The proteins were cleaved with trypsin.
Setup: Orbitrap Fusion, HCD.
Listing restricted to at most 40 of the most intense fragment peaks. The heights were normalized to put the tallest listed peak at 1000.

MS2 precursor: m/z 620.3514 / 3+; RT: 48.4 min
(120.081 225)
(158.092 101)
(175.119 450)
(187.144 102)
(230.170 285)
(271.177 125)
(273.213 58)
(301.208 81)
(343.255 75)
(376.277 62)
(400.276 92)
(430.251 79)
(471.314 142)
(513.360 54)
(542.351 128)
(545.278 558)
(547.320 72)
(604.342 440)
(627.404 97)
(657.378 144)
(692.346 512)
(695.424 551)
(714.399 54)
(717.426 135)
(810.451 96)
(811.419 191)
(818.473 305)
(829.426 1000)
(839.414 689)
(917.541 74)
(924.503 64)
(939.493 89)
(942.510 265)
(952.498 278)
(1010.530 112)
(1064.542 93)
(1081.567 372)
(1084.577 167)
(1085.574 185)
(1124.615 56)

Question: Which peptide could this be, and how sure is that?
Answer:
1. [+229.1629]-IGAADGDLVTLGTTIGR (very high)

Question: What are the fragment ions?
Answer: 829.426 (b_7) | 175.119 (y_1) | 604.342 (y_6) | 818.473 (y_8) | 230.170 (cleaved tag) | 942.510 (b_8) | 811.419 (b_7-H2O) | 657.378 (b_5) | 471.314 (b_3) | 717.426 (y_7) | 542.351 (b_4) | 158.092 (y_1-NH3) | 400.276 (b_2) | 343.255 (b_1) | 917.541 (y_9) | 547.320 (y_5) | 924.503 (b_8-H2O) | 1124.615 (b_10-H2O) | 714.399 (b_6)

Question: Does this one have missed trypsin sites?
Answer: No site was missed.

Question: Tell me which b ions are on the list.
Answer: b1, b2, b3, b4, b5, b6, b7 and b8.